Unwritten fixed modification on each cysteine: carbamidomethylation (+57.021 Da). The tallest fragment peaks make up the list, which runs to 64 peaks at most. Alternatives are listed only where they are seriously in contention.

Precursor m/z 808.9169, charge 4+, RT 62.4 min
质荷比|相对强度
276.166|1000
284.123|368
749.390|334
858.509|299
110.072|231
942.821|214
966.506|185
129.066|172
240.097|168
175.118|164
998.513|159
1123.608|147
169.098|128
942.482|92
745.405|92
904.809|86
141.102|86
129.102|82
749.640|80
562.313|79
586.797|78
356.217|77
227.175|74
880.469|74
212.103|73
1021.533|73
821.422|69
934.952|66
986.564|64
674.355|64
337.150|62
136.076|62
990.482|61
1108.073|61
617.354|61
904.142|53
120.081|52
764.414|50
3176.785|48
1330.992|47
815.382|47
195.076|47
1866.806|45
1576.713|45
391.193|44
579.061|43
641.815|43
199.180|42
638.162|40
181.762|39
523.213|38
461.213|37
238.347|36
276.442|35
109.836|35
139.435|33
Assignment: [Gln->pyro-Glu]-QQPADAAARPGVHETLNEIQHQLQLLDTR (very strong)
Elemental formula: C138H222N44O46; Theoretical neutral mass: 3231.6385 Da; Error: +0.0 ppm; Source protein: EMILIN-1 (EMILIN1, Q9Y6C2); Order taken from the database: Q1-Q2, A7-H13, E14-E18, I19-Q20, L23-Q24
Fragment assignments: 175.12 (y1), 276.17 (y2), 391.19 (y3), 617.35 (y5), 858.51 (y7), 986.56 (y8), 1123.61 (y9), 562.31 (y9^2), 880.47 (y23^3), 904.14 (y24^3), 942.48 (y25^3), 998.51 (y27^3), 240.10 (b2), 337.15 (b3), 523.21 (b5), 641.82 (b13^2), 934.95 (b18^2), 212.10 (a2), 141.10 (PA-CO internal), 169.10 (PA internal), 199.18 (LL-CO internal), 227.18 (LL internal), 284.12 (PAD internal), 110.07 (imm. H), 942.82 (y25^3 13C)

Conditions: This sample is of Homo sapiens origin. Conditions of this sample: run type: fraction series; material: kidney cortex biopsy, pooled; fraction: gel slice 06. Cleavage enzyme: trypsin. Recorded on Q Exactive HF.